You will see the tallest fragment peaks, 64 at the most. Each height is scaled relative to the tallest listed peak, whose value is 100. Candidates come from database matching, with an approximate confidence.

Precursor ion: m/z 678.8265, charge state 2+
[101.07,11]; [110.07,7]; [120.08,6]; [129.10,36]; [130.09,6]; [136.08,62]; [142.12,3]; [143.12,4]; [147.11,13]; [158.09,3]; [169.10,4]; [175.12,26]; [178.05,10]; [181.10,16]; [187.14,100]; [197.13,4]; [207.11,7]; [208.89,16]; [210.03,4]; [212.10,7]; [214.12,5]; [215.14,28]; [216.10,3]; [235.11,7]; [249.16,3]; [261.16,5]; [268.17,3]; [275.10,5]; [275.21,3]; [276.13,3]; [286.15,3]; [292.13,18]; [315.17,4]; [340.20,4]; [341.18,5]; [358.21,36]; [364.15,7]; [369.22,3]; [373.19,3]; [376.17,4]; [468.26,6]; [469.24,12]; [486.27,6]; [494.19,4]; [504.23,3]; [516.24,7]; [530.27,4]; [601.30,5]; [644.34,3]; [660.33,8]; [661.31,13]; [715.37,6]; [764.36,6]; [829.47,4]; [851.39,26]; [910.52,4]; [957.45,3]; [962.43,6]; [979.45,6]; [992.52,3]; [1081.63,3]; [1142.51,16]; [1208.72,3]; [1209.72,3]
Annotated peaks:
147.11 y1+ +K
261.16 y2+ +N
358.21 y3+ +P
486.27 y4+ +Q
601.30 y5+ +D
764.36 y6+ +Y
851.39 y7+ +S
979.45 y8+ +Q
1142.51 y9+ +Y
215.14 b2+ +TI
129.10 y1-H2O+
130.09 y1-NH3+
340.20 y3-H2O+
341.18 y3-NH3+
468.26 y4-H2O+
469.24 y4-NH3+
962.43 y8-NH3+
197.13 b2-H2O+
187.14 a2+
212.10 internal PN
216.10 internal QS
292.13 internal YQ
494.19 internal QSYD
101.07 imm. Q
136.08 imm. Y
Peptide candidates: {"TIYQSYDQPNK": 0.99}
Chemical formula: C60H89N15O21; Theoretical neutral mass: 1355.6357 Da; Cleavages seen: 9 of 10; Precursor neutral mass: 1355.638 Da; Order taken from the database: T1-I2

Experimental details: Sample organism: Macrostomum lignano. Footprint, tail tissue or PNA pull-down proteins reduced (DTT), alkylated (iodoacetamide), digested with trypsin, chymotrypsin, V8, LysC or LysN, ZipTip C18 cleanup; nano-HPLC C18 column coupled to Q Exactive. Experimental condition: strain: DV1; material: tail tissue; extract: deglycosylated. The protein sample was treated with trypsin for digestion. Instrument used: Q Exactive. Fragmentation used: HCD.